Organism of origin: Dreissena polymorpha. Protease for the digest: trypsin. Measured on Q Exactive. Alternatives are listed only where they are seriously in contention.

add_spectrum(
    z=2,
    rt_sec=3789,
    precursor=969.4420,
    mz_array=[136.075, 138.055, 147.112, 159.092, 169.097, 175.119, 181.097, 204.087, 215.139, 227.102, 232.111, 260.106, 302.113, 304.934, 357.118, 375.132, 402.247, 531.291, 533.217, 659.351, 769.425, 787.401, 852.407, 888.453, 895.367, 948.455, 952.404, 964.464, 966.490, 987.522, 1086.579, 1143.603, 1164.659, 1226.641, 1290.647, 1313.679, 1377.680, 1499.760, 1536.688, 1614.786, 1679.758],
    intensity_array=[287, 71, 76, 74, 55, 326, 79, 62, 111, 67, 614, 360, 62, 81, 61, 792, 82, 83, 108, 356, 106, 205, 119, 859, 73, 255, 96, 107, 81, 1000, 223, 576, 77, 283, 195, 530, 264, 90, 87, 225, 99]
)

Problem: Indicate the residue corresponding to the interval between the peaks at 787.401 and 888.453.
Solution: The residue mass of threonine (T) is 101.048, which matches the gap of 101.052.

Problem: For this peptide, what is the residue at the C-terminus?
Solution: R = arginine.

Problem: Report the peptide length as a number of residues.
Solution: 17 residues in total.

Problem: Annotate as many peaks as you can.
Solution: y1+ +R at 175.119, y3+ +NL at 402.247, y4+ +E at 531.291, y6+ +GA at 659.351, y7+ +Q at 787.401, y8+ +T at 888.453, y9+ +V at 987.522, y10+ +V at 1086.579, y11+ +G at 1143.603, y12+ +M[Oxidation] at 1290.647, y13+ +S at 1377.680, b2+ +C[Carbamidomethyl]V at 260.106, b3+ +D at 375.132, y12-CH4SO+ at 1226.641, y13-CH4SO+ at 1313.679, y14-CH4SO+ at 1499.760, y15-CH4SO+ at 1614.786, b3-H2O+ at 357.118, a2+ at 232.111, internal-DW at 302.113, imm W at 159.092

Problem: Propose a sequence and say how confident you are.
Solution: C[Carbamidomethyl]VDWSM[Oxidation]GVVTQGAENLR (0.99)

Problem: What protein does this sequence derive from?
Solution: Staphylococcal nuclease domain-containing protein 1 (DPMN_051193, A0A9D4CJC2), residues 292 to 308.

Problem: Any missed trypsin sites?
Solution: No site was missed.

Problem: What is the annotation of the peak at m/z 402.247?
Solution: The ion at m/z 402.247 is y3+, corresponding to the last 3 residues (NLR), charge 1+.